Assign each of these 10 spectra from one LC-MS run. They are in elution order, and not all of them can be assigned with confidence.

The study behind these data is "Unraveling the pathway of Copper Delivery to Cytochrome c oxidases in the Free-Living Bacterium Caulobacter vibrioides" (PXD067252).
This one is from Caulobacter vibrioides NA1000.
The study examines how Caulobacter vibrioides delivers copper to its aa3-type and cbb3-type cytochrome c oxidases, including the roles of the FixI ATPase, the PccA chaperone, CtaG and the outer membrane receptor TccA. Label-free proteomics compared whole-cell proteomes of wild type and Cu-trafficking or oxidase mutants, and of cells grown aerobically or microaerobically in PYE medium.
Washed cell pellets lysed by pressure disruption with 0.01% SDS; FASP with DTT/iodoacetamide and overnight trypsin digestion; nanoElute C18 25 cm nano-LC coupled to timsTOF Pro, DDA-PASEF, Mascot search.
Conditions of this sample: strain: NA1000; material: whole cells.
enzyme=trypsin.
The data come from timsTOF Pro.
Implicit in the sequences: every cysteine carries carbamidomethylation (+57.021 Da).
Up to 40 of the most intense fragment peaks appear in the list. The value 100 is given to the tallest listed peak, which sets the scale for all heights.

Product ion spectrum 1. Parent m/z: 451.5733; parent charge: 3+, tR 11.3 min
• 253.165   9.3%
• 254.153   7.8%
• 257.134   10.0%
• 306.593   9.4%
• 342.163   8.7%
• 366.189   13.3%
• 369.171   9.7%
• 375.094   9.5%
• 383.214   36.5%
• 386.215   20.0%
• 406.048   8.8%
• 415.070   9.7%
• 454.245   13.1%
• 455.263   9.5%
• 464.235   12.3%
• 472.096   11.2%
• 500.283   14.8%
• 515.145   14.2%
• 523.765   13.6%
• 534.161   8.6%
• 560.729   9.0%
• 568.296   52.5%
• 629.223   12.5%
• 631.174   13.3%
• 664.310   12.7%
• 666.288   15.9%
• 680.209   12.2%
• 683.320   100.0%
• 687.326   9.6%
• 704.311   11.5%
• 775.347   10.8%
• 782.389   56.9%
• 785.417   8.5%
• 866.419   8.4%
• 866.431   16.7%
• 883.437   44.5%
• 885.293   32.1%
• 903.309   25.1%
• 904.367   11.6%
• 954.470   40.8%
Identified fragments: 383.214: y3+ | 454.245: y4+ | 568.296: y5+ | 683.320: y6+ | 342.163: y6++ | 782.389: y7+ | 883.437: y8+ | 954.470: y9+ | 785.417: b8+ | 366.189: y3-NH3+ | 666.288: y6-NH3+ | 866.419: y8-NH3+ | 253.165: b3-H2O+ | 254.153: b3-NH3+
Candidate sequences:
1) AKAQATVDNAHAR, probability 0.99
PTMs: none | Formula: C55H93N21O19 | Bonds covered: 7 of 12 | Source protein: Inositol monophosphatase (CCNA_00309, A0A0H3C6H7) | Taxon: Caulobacter vibrioides | Order taken from the database: A1-Q4, H11-R13

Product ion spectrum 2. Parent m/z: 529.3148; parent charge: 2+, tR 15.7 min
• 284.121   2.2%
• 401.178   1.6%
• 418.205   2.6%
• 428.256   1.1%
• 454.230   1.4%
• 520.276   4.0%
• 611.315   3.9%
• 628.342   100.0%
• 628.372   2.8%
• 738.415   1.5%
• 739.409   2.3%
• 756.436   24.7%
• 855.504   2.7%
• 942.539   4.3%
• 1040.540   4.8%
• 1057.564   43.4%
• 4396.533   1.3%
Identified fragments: none made
Candidate sequences: no confident match
Seems to contain ions of: DSVKPLNER, 2+, precursor 529.29. Ions: 418.205: y3+ | 628.342: y5+ | 756.436: y6+ | 855.504: y7+ | 942.539: y8+

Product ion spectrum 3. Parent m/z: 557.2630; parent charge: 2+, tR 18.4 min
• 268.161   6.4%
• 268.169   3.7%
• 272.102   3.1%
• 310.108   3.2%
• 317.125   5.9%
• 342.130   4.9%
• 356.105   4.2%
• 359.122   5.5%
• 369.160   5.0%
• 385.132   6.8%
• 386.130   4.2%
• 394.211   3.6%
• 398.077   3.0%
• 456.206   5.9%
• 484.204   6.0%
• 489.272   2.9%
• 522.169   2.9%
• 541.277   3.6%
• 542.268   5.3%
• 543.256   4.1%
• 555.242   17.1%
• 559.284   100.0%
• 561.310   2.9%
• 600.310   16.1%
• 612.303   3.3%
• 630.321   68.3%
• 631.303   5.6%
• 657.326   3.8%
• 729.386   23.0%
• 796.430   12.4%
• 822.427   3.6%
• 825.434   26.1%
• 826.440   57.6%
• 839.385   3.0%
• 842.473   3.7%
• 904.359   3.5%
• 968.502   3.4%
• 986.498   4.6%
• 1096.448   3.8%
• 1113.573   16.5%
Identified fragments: 559.284: y5+ | 630.321: y6+ | 729.386: y7+ | 826.440: y8+ | 385.132: b4+ | 484.204: b5+ | 555.242: b6+ | 541.277: y5-H2O+ | 456.206: a5+
Candidate sequences:
1) GDDPVAPTADR, probability 0.90
PTMs: none | Formula: C45H72N14O19 | Bonds covered: 4 of 10 | Source protein: Cell division protein ZapE (zapE, A0A0H3CC45) | Taxon: Caulobacter vibrioides | Order taken from the database: G1-D3, P7-R11

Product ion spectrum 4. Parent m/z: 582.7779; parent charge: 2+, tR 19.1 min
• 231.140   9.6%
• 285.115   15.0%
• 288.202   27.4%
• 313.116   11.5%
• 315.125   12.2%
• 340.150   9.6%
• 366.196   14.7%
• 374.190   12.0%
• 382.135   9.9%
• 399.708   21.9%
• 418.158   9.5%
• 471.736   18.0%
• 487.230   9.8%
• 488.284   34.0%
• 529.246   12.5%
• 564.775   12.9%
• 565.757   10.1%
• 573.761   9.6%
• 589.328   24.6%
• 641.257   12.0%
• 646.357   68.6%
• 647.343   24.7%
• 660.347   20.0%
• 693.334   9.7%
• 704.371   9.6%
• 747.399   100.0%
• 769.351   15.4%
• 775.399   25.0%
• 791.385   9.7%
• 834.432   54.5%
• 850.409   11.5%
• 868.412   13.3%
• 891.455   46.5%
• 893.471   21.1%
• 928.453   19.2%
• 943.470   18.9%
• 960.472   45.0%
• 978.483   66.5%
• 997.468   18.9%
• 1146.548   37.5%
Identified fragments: none made
Candidate sequences: no peptide assigned

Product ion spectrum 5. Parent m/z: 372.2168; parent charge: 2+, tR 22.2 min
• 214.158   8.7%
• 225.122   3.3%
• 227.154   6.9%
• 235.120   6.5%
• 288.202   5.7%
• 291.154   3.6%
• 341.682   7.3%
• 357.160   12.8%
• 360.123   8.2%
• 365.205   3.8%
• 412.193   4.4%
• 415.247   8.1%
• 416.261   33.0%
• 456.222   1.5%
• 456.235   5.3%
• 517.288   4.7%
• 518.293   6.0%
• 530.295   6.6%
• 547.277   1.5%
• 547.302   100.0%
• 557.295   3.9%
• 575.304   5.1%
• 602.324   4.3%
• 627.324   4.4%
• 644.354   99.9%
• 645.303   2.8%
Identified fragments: none made
Candidate sequences: no reliable match

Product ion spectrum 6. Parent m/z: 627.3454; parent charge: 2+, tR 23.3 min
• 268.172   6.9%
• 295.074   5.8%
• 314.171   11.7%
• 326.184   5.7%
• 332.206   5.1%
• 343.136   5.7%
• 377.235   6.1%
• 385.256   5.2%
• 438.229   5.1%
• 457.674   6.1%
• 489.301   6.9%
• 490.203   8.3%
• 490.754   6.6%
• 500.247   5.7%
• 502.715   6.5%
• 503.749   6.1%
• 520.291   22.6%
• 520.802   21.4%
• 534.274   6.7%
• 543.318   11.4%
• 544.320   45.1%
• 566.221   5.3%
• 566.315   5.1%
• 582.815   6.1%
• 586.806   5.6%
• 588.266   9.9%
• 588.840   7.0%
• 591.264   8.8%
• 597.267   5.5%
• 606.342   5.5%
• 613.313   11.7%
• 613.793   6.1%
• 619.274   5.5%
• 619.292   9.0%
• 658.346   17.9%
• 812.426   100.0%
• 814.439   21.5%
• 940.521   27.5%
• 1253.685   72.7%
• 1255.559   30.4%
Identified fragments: none made
Candidate sequences: no confident match

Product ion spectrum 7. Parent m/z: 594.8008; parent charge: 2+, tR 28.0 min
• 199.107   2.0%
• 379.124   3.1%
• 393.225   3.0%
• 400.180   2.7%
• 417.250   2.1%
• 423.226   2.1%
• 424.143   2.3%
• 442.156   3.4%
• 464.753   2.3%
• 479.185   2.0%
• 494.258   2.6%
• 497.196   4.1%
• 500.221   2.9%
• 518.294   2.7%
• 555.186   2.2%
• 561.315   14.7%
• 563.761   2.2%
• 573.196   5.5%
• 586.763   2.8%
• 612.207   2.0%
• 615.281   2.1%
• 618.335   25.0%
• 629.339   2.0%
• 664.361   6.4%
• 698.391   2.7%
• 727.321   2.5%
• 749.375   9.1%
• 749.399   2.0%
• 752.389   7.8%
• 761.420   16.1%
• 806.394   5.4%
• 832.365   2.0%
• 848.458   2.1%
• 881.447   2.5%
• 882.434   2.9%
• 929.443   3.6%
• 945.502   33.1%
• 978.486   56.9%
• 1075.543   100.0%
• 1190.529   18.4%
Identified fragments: 423.226: y3+ | 494.258: y4+ | 664.361: y6+ | 761.420: y7+ | 848.458: y8+ | 945.502: y9+
Candidate sequences:
1) NEPSPAVAFEK, probability 0.99
PTMs: none | Formula: C53H81N13O18 | Bonds covered: 6 of 10 | Source protein: histidine kinase (CCNA_03272, A0A0H3CB79) | Taxon: Caulobacter vibrioides | Order taken from the database: N1-E2, A6-V7, F9-K11
Looks chimeric with: LPPESFTAAGAK, 2+, precursor 594.82. Ions: 518.294: y6+ | 752.389: y8+ | 978.486: y10+ | 1075.543: y11+

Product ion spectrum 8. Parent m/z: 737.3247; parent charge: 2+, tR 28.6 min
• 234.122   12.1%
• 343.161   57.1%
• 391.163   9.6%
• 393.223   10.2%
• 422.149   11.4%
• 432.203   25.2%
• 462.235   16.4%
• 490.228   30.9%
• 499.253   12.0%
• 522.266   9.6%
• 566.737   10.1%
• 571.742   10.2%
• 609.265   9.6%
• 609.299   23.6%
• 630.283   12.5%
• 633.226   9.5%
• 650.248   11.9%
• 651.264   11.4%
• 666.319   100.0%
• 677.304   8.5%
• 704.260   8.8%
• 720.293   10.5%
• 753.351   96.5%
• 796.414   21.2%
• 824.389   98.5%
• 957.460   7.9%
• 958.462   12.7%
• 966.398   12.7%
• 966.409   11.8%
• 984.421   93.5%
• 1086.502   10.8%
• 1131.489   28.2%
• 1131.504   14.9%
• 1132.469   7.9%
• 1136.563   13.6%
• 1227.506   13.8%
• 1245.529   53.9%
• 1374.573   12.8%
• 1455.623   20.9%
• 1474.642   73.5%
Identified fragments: 393.223: y3+ | 522.266: y4+ | 609.299: y5+ | 666.319: y6+ | 753.351: y7+ | 824.389: y8+ | 984.421: y9+ | 1131.489: y10+ | 1245.529: y11+ | 1374.573: y12+ | 343.161: b3+ | 490.228: b4+ | 966.409: y9-H2O+ | 633.226: b5-NH3+ | 462.235: a4+ | 391.163: int ENF | 422.149: int NFC
Candidate sequences:
1) VENFCASGSEAFR, probability 0.99
PTMs: only the fixed ones | Formula: C62H92N18O22S | Bonds covered: 10 of 12 | Source protein: Acetyl-CoA acetyltransferase (CCNA_01499, A0A0H3C9J3) | Taxon: Caulobacter vibrioides | Order taken from the database: A11-R13

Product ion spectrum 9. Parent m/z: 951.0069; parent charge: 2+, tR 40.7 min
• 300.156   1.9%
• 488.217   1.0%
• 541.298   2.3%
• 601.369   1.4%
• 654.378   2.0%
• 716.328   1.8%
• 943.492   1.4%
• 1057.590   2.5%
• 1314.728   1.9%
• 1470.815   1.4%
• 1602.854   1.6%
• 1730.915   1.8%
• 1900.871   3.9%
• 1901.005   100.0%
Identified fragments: 601.369: y5+ | 1057.590: y9+ | 1314.728: y11+ | 1470.815: y13+ | 1730.915: y15+ | 300.156: b3+ | 488.217: b5+ | 716.328: b7+ | 943.492: b9+ | 1901.005: prec+
Candidate sequences:
1) AVEMGVEKVELDELLAR, probability 0.90
PTMs: none | Formula: C82H141N21O28S | Bonds covered: 9 of 16 | Source protein: D-3-phosphoglycerate dehydrogenase (CCNA_03322, A0A0H3CCT7) | Taxon: Caulobacter vibrioides | Order taken from the database: A1-V2, E10-D12, E13-R17

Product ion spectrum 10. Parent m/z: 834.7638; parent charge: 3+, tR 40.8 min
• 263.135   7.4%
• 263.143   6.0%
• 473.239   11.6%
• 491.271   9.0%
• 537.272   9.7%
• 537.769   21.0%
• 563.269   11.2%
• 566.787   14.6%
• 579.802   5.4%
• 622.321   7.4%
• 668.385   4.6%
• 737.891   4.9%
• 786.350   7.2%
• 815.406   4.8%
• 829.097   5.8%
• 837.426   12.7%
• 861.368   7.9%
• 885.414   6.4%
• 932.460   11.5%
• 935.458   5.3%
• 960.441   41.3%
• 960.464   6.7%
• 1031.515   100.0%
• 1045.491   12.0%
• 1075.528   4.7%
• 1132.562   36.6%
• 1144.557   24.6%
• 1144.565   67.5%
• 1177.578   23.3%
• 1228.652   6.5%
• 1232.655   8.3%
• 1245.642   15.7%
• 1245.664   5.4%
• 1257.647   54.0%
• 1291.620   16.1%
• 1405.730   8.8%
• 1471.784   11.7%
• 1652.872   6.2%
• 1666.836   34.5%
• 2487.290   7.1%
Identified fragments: 1031.515: y9+ | 1132.562: y10+ | 566.787: y10++ | 1245.642: y11+ | 861.368: b8+ | 960.441: b9+ | 537.272: b10++ | 1144.565: b11+ | 1257.647: b12+ | 1471.784: b14+ | 815.406: y7-H2O+ | 1652.872: b16-NH3+ | 829.097: prec-NH3+++ | 473.239: int TQDK
Candidate sequences:
1) MTQDKADAVLALITPTTDYAHVK, probability 0.90
PTMs: none | Formula: C110H180N28O36S | Bonds covered: 7 of 22 | Source protein: Multifunctional fatty acid oxidation complex subunit alpha FadJ (CCNA_00074, A0A0H3C4F3) | Taxon: Caulobacter vibrioides | Order taken from the database: M1-A8, P15-K23